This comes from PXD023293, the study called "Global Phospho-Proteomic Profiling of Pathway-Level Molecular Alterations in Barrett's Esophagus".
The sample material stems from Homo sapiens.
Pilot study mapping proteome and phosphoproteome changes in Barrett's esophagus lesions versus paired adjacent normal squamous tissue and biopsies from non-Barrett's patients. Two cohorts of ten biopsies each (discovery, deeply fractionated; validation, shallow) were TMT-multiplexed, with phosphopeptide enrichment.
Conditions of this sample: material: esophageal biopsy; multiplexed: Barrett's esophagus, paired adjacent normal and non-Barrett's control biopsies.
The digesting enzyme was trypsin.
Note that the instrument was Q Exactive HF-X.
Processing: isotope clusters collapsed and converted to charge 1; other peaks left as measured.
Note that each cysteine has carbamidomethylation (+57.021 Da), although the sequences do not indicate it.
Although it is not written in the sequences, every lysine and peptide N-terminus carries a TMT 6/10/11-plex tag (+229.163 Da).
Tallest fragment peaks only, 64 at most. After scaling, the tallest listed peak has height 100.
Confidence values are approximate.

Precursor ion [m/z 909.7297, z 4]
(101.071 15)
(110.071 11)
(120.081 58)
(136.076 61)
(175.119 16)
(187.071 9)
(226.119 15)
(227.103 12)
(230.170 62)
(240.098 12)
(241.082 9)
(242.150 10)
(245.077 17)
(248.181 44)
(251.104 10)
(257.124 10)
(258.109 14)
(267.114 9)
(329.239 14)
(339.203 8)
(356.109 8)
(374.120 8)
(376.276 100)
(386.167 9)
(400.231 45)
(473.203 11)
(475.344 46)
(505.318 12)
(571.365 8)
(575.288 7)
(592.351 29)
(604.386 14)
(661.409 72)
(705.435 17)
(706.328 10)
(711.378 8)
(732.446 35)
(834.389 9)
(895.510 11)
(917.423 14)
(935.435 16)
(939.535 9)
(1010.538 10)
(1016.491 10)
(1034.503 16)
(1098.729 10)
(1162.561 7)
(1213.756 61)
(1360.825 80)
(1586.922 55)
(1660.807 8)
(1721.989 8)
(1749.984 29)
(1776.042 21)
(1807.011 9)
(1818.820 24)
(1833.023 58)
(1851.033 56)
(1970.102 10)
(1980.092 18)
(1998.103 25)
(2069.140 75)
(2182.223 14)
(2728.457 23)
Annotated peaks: y1 +K 376.276; y2 +V 475.344; y3 +E 604.386; y4 +G 661.409; y5 +A 732.446; y6 +Y 895.510; y7 +D 1010.538; b1 +V 329.239; b3 +LE 571.365; b6 +VAK 1098.729; b7 +D 1213.756; b8 +F 1360.825; b10 +PE 1586.922; b11 +Y 1749.984; b12 +T 1851.033; b13 +F 1998.103; b14 +A 2069.140; b15 +I 2182.223; y16-H2O++ 1016.491; b12-H2O 1833.023; b13-H2O 1980.092; a11 1721.989; a13 1970.102; int AD 187.071; int PE 227.103; int AGE-H2O 240.098; int DE 245.077; int AGE 258.109; int DEE-H2O 356.109; int DEE 374.120; F immonium 120.081; Y immonium 136.076; tag ion 230.170
Peptide call: VLEVAKDFPEYTFAIADEEDYAGEVK (99%)
PTMs: only the fixed ones
Elemental formula: C159[13C]12H258N31[15N]3O52
Mass error: -0.2 ppm
Share of listed intensity explained: 70%
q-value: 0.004
Protein's organism: Homo sapiens